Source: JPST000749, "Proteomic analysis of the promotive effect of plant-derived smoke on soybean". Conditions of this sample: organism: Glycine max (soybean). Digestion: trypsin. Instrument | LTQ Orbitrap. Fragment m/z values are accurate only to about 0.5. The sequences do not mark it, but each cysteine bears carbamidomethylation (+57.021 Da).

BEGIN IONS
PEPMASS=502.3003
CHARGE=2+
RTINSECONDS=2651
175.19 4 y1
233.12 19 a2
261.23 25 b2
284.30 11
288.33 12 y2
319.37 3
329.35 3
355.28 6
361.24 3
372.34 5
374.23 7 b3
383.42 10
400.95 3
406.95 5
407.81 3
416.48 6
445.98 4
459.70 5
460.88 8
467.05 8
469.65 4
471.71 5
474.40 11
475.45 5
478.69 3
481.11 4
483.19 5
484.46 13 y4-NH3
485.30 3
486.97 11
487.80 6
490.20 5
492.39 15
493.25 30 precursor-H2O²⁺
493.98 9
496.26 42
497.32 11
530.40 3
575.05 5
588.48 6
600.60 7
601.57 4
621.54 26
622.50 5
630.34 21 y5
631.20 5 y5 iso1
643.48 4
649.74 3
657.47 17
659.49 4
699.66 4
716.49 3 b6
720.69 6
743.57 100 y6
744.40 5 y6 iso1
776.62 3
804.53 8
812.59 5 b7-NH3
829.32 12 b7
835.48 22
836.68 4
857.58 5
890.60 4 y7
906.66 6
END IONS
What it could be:
* IFLENVIR (0.45)
* FIIINDLR (0.20)
The evidence is split between these peptides.